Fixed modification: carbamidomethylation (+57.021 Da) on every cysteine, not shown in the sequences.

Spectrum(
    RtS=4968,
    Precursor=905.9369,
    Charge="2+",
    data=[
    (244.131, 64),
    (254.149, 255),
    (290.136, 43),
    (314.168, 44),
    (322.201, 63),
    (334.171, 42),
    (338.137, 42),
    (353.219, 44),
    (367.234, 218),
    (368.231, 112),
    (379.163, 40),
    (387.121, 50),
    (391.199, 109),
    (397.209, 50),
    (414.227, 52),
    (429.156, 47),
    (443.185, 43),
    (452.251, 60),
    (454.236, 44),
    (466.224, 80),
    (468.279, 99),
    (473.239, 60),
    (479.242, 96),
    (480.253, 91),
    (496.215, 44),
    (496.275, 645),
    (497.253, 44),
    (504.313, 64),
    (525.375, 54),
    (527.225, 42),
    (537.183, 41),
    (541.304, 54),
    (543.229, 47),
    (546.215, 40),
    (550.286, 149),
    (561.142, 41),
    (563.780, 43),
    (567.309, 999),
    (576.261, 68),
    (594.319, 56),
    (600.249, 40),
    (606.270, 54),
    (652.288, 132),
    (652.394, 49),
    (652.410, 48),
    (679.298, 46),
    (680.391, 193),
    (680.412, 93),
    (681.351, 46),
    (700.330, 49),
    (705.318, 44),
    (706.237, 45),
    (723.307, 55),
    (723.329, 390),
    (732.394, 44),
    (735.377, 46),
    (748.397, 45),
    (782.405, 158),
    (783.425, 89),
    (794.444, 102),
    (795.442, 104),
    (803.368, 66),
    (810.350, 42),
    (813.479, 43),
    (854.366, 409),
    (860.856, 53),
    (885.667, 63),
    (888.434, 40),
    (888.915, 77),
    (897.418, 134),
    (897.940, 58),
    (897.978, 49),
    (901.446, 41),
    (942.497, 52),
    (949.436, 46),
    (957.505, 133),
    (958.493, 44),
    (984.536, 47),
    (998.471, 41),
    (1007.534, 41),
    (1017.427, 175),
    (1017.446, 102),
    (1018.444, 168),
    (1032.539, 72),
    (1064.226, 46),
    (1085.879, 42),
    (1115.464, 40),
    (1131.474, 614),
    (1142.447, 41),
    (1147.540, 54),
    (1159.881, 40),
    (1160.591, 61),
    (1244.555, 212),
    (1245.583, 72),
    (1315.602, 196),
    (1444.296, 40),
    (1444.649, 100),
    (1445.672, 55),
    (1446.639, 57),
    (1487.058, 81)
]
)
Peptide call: (+26.02)-LNLEAINYMAADGDFK
P(correct): 0.90
Error: -0.8 ppm
Backbone bonds with an ion: 10 of 15
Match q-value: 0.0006
Protein match: Galectin-1 (LGALS1, P09382)
Location: 113-128
Order not fixed by the main ion series: L1-N2, A11-D12, G13-K16
Peak annotations:
b5 567.31
b4 496.28
y10 1131.47
y8 854.37
y7 723.33
b2 254.15
b3 367.23
y11 1244.56
y12 1315.60
b6 680.39
y9 1017.43
b5-NH3 550.29
precursor-NH3++ 897.42
b8 957.51
y6 652.29
y3-H2O 391.20
b7 M+1 795.44
b7 794.44
y13 1444.65
a4 468.28
b4-NH3 479.24
y4 466.22
int. LEA 314.17
y7-H2O 705.32

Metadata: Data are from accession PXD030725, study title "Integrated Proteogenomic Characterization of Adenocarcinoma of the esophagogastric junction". Sample organism: Homo sapiens. Sample conditions: material: esophagogastric junction tissue. Protease used: trypsin. The experiment used autoflex as its mass spectrometer.